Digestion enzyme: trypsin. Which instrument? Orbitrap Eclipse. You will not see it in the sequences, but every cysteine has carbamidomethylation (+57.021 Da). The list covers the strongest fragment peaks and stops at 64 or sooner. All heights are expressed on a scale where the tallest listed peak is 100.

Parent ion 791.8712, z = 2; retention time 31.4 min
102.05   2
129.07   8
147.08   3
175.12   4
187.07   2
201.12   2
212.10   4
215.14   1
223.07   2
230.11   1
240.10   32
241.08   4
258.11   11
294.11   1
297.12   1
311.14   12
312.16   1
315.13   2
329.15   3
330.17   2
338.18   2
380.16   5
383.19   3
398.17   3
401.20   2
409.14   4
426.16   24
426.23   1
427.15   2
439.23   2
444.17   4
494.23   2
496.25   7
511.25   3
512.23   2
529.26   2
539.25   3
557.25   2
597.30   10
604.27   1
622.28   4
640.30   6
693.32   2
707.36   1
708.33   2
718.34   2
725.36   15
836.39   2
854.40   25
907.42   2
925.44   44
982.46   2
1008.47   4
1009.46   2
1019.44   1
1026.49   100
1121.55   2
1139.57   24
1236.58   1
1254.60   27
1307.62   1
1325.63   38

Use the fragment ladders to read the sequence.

With m/z 791.8712 and charge 2+, the precursor has a neutral mass of 1581.728 Da.

y-ion ladder, read starting at the C-terminus, from H2O plus a proton (19.018):
y1 175.12: +156.10 = R
y2 338.18: +163.06 = Y
y3 439.23: +101.05 = T
y4 496.25: +57.02 = G
y5 597.30: +101.05 = T
y6 725.36: +128.06 = Q
y7 854.40: +129.04 = E
y8 925.44: +71.04 = A
y9 1026.49: +101.05 = T
y10 1139.57: +113.08 = L/I
y11 1254.60: +115.03 = D
y12 1325.63: +71.03 = A
Last y ion to whole peptide (MH+): 257.11 = maybe A + W, or E + Q; order not shown

Reading from the N-terminal end, the b series starts at a proton (1.007):
b2 258.11: +257.10 = maybe A + W, or C(+57.02) + P, or E + Q; order not shown
b3 329.15: +71.04 = A
b4 444.17: +115.02 = D
b5 557.25: +113.08 = L/I

So far the sequence reads [257.10]ADLTAEQTGTYR, with masses in place of the unread parts. L = Leu or Ile.

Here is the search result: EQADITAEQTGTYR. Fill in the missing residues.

- EQ: calculated 257.101, observed 257.10
Total: 1581.727 Da calculated, 1581.728 Da from the precursor.

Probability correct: 0.99
Ion assignments:
a(1) 102.05
y(1) 175.12
internal-AD 187.07
internal-IT 215.14
a(2) 230.11
b(2)-H2O 240.10
b(2)-NH3 241.08
b(2) 258.11
b(3)-H2O 311.14
internal-DIT-H2O 312.16
internal-QAD 315.13
b(3) 329.15
internal-DIT 330.17
y(2) 338.18
internal-ADIT 401.20
b(4)-H2O 426.16
b(4)-NH3 427.15
y(3) 439.23
b(4) 444.17
y(4) 496.25
a(5) 529.26
b(5)-H2O 539.25
b(5) 557.25
y(5) 597.30
b(6)-H2O 640.30
y(6)-NH3 708.33
y(13)-H2O^2 718.34
y(6) 725.36
y(7)-H2O 836.39
y(7) 854.40
y(8)-H2O 907.42
y(8) 925.44
y(9)-H2O 1008.47
y(9)-NH3 1009.46
y(9) 1026.49
y(10) 1139.57
y(11)-H2O 1236.58
y(11) 1254.60
y(12)-H2O 1307.62
y(12) 1325.63